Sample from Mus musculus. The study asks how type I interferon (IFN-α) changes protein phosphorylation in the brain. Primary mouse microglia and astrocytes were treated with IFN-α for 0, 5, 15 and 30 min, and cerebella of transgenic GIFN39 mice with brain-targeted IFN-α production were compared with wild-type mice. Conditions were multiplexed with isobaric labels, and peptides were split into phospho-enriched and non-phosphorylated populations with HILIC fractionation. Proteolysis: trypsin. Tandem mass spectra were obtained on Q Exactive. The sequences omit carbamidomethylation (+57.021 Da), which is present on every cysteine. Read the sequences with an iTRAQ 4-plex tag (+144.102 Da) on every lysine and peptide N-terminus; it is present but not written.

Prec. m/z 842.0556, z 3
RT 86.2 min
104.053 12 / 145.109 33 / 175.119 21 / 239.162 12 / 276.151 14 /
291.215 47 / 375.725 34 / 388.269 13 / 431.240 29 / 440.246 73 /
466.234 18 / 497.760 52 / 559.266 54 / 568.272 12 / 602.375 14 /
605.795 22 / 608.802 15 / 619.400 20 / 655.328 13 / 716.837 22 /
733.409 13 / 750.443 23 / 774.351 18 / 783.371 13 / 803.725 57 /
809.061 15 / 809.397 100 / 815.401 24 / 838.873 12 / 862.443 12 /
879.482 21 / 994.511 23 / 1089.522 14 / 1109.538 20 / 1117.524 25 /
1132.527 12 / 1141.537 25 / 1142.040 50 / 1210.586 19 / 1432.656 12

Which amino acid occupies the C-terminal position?
Lysine (K)

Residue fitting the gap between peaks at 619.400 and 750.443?
The match is methionine (M): gap 131.043, residue mass 131.040.

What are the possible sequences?
MLMRGES[Phospho]GEVTDDEMATRK
Match confidence: 99%
Runners-up: none found

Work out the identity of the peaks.
104.053 → M immonium
145.109 → whole tag
276.151 → b1
291.215 → y1
375.725 → y5 2+
431.240 → y6-H2O 2+
440.246 → y6 2+
466.234 → b7-H3PO4 2+
497.760 → y7 2+
559.266 → b9-H3PO4 2+
602.375 → y4-NH3
605.795 → y9 2+
608.802 → b10-H3PO4 2+
619.400 → y4
655.328 → y10 2+
716.837 → b12-H3PO4 2+
750.443 → y5
774.351 → b13-H3PO4 2+
809.397 → precursor-H3PO4 3+
838.873 → b14-H3PO4 2+
862.443 → b6
879.482 → y6
994.511 → y7
1109.538 → y8
1117.524 → b9-H3PO4
1210.586 → y9

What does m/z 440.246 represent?
The ion y6 2+ accounts for m/z 440.246: the last 6 residues (EMATRK), charge 2+.

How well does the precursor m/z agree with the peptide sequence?
Compared with the calculated m/z (842.0544), the error amounts to +1.5 ppm.

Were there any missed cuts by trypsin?
Missed sites: 2, after R4 and R18.